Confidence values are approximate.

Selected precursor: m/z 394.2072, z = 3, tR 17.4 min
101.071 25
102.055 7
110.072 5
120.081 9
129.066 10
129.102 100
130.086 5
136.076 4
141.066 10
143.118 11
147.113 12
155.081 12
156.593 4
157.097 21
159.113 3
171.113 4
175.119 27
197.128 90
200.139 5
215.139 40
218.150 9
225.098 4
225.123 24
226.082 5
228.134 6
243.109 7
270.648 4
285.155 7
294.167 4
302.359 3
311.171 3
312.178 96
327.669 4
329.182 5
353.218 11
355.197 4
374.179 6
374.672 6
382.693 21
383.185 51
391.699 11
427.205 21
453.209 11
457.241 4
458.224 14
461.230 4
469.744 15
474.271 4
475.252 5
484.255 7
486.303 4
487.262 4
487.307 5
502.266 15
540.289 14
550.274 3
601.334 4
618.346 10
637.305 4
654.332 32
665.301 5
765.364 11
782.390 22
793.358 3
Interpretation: ELGVQNLDHR (confidence 0.99)
Calculated mass: 1179.5996 Da
Mass error: +0.1 ppm
Intensity explained: 66%
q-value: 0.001
Precursor neutral mass: 1179.600 Da
Residues whose order the peaks leave open: E1-L2, G3-V4
Fragment assignments: 101.071 -> Q immonium | 102.055 -> a1 | 110.072 -> H immonium | 129.102 -> int GV-CO | 143.118 -> int LG-CO | 156.593 -> y2 2+ | 157.097 -> int GV | 171.113 -> int LG | 175.119 -> y1 | 200.139 -> int VQ-CO | 215.139 -> a2 | 225.123 -> b2-H2O | 228.134 -> int VQ | 243.109 -> int QN | 270.648 -> y4 2+ | 285.155 -> int GVQ | 294.167 -> y2-H2O | 312.178 -> y2 | 327.669 -> y5 2+ | 382.693 -> y6-H2O 2+ | 383.185 -> y6-NH3 2+ | 391.699 -> y6 2+ | 427.205 -> y3 | 461.230 -> y8-NH3 2+ | 469.744 -> y8 2+ | 540.289 -> y4 | 637.305 -> y5-NH3 | 654.332 -> y5 | 765.364 -> y6-NH3 | 782.390 -> y6

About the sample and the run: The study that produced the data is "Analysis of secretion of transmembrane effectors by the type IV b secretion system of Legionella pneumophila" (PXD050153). Organism of origin: Legionella pneumophila. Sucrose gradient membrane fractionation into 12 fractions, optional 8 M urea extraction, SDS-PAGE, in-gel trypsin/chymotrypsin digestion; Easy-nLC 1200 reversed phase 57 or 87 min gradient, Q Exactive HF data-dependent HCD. Protease for the digest: trypsin. Fragmentation: HCD.